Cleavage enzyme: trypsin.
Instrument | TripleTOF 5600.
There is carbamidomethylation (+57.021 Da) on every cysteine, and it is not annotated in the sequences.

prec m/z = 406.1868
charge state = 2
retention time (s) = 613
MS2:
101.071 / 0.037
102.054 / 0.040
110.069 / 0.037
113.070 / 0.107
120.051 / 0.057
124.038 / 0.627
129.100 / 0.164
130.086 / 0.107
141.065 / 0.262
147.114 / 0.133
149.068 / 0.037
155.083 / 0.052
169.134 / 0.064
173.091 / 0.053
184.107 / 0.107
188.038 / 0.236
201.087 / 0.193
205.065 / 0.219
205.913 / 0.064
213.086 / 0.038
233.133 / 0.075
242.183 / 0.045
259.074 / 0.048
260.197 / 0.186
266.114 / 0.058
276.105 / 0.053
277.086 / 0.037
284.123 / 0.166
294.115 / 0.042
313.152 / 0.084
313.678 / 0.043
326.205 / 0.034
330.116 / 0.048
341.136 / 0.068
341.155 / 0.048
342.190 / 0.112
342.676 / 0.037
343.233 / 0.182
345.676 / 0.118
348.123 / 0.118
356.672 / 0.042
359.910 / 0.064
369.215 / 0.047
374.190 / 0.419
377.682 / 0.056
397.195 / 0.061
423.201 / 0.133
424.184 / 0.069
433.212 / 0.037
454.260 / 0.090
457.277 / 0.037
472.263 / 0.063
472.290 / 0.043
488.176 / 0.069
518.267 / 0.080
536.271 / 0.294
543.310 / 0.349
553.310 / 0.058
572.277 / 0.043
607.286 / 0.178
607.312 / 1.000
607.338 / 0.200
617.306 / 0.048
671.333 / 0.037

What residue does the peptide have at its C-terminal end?
Lysine, i.e. K.

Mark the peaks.
147.11 y1 +K, 260.20 y2 +L, 536.27 y4 +EM(ox), 607.31 y5 +A, 377.68 y6^2 +M(ox), 205.07 b2 +GM(ox), 276.11 b3 +A, 129.10 y1-18, 130.09 y1-17, 242.18 y2-18, 343.23 y3-64, 518.27 y4-18, 543.31 y5-64, 345.68 y6-64^2, 141.07 b2-64, 488.18 b5-64, 374.19 parent-64^2, 397.20 parent-18^2, 330.12 internal M(ox)AE-18, 348.12 internal M(ox)AE, 102.05 immonium E

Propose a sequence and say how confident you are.
GM(ox)AEM(ox)LK
Est. probability: 0.99

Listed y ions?
y1, y2, y4, y5 and y6.

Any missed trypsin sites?
Zero missed sites.

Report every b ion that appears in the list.
b2 and b3.